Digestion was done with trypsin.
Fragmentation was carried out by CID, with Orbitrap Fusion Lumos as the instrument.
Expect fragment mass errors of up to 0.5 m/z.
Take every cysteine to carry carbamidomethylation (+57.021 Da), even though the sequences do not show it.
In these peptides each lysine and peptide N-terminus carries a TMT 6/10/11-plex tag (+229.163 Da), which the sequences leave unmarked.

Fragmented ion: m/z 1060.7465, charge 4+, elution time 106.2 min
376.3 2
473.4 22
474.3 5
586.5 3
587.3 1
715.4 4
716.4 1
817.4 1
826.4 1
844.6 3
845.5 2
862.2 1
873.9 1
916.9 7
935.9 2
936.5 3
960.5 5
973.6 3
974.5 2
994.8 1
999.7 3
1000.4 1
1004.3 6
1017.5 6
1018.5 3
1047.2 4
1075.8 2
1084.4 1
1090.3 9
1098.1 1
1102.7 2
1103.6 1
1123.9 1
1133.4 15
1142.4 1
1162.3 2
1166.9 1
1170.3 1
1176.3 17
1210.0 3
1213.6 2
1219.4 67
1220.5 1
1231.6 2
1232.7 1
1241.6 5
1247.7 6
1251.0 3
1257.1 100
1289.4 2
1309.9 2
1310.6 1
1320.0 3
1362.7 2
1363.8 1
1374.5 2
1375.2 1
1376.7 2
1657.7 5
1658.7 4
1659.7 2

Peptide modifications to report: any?
The answer is no.

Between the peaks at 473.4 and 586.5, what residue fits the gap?
Between the peaks lies a gap of 113.1, matching leucine or isoleucine (L/I), for which the residue mass is 113.1.

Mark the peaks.
* 473.4 = y2+ +PK
* 586.5 = y3+ +I
* 715.4 = y4+ +E
* 844.6 = y5+ +E
* 973.6 = y6+ +E
* 1102.7 = y7+ +E
* 1017.5 = b7+
* 1657.7 = b15+
* 935.9 = b17++ +GR
* 1309.9 = b24++
* 1213.6 = y8-H2O+
* 1176.3 = b31+++ or y18-H2O++
* 474.3 = y2+ iso1
* 587.3 = y3+ iso1
* 716.4 = y4+ iso1
* 845.5 = y5+ iso1
* 974.5 = y6+ iso1
* 1018.5 = b7+ iso1
* 1103.6 = y7+ iso1
* 1658.7 = b15+ iso1

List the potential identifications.
EEISEAEPGGGSLGDGRPPEESAHEMMEEEEEIPK 99%